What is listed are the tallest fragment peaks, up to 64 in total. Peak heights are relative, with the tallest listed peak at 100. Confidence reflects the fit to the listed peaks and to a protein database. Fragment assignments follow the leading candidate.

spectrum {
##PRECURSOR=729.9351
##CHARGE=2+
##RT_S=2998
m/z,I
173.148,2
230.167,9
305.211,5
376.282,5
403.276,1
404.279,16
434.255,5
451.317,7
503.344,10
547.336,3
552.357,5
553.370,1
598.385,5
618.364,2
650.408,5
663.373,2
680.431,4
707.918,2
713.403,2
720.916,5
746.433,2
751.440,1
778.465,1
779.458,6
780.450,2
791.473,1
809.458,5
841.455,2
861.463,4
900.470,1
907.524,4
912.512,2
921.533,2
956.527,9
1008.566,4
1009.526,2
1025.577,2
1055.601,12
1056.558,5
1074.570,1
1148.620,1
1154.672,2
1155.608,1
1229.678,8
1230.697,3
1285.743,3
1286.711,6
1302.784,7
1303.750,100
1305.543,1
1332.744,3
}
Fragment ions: 451.317 (y1 +K(tmtpro)) | 552.357 (y2 +T) | 680.431 (y3 +Q) | 809.458 (y4 +E) | 956.527 (y5 +F) | 1055.601 (y6 +V) | 404.279 (b1 +(tmtpro)-V) | 503.344 (b2 +V) | 650.408 (b3 +F) | 779.458 (b4 +E) | 907.524 (b5 +Q) | 1008.566 (b6 +T) | 791.473 (y4-H2O) | 376.282 (a1) | 305.211 (tag ion)
Proposed peptides:
  (tmtpro)-VVFEQTK(tmtpro), probability 99%
Calculated mass: 1457.8739 Da
Mass error: -12.5 ppm
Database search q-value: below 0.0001
Residues whose order the peaks leave open: none

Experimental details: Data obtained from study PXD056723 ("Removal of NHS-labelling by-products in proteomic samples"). Species in the dataset: Homo sapiens and Bos taurus. The sample: strain: Expi293; material: cell line tryptic peptides; treatment: Tris quench. Proteins were digested with trypsin. Fragmentation was carried out by HCD, with Orbitrap Ascend as the instrument.